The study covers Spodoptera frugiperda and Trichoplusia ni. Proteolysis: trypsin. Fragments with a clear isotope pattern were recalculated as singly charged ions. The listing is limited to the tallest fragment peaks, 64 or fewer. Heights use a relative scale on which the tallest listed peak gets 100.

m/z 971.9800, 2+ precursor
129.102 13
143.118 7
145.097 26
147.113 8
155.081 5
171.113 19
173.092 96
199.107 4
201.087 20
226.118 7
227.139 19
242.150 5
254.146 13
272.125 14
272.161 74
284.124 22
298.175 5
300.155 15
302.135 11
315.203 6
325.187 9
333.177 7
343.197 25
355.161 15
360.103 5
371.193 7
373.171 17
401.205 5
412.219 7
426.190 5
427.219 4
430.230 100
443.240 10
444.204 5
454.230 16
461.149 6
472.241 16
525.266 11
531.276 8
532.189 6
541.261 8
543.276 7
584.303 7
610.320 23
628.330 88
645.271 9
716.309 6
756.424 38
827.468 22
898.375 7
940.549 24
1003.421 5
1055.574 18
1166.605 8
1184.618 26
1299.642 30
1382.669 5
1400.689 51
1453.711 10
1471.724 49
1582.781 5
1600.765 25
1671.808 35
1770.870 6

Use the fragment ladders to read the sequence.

Precursor at m/z 971.9800 and 2+, hence neutral mass 1941.945 Da.

y series (read from the C-terminus; start 19.018, water plus a proton):
y1 147.113: +128.095 = K
y 333.177: +186.064 = a gap that may be W, or A + D, or E + G (this step gives no order)
y 430.230: +97.053 = P
y 531.276: +101.046 = T
y 628.330: +97.054 = P
y 756.424: +128.094 = K
y 827.468: +71.044 = A
y 940.549: +113.081 = L/I
y 1055.574: +115.025 = D
y 1184.618: +129.044 = E
y 1299.642: +115.024 = D
y 1400.689: +101.047 = T
y 1471.724: +71.035 = A
y 1600.765: +129.041 = E
y 1671.808: +71.043 = A
y 1770.870: +99.062 = V
Spacing between the final y ion and MH+: 172.08 = a gap that may be A + T (this step gives no order)

From the N-terminus, the b series, with one proton (1.007) as its origin:
b2 173.092: +172.085 = a gap that may be A + T (this step gives no order)
b3 272.161: +99.069 = V
b4 343.197: +71.036 = A
b5 472.241: +129.044 = E
b6 543.276: +71.035 = A
b 1003.421: +460.145 = a gap, left open

Partial sequence: (172.085 Da)VAEATDEDLAKPTP(186.064 Da)K. L is written for L/I.

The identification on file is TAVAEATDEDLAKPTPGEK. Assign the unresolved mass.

172.085: TA, 172.085 by calculation
186.064: GE, 186.064 by calculation
Whole peptide: calculated 1941.953 Da, measured 1941.945.

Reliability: secure, 99%
Fragment annotation:
m/z 147.113: y1
m/z 333.177: y3
m/z 430.230: y4
m/z 531.276: y5
m/z 628.330: y6
m/z 756.424: y7
m/z 827.468: y8
m/z 940.549: y9
m/z 1055.574: y10
m/z 1184.618: y11
m/z 1299.642: y12
m/z 1400.689: y13
m/z 1471.724: y14
m/z 1600.765: y15
m/z 1671.808: y16
m/z 1770.870: y17
m/z 173.092: b2
m/z 272.161: b3
m/z 343.197: b4
m/z 472.241: b5
m/z 543.276: b6
m/z 1003.421: b10
m/z 129.102: y1-H2O
m/z 412.219: y4-H2O
m/z 610.320: y6-H2O
m/z 1166.605: y11-H2O
m/z 584.303: y11-NH3 2+
m/z 1382.669: y13-H2O
m/z 1453.711: y14-H2O
m/z 155.081: b2-H2O
m/z 254.146: b3-H2O
m/z 325.187: b4-H2O
m/z 454.230: b5-H2O
m/z 525.266: b6-H2O
m/z 145.097: a2
m/z 315.203: a4
m/z 143.118: internal AV-CO
m/z 171.113: internal AV
m/z 199.107: internal PT
m/z 201.087: internal AE
m/z 242.150: internal AVA
m/z 272.125: internal AEA
m/z 284.124: internal PGE
m/z 300.155: internal VAE
m/z 302.135: internal EAT
m/z 360.103: internal DED
m/z 371.193: internal AVAE
m/z 373.171: internal AEAT
m/z 461.149: internal TDED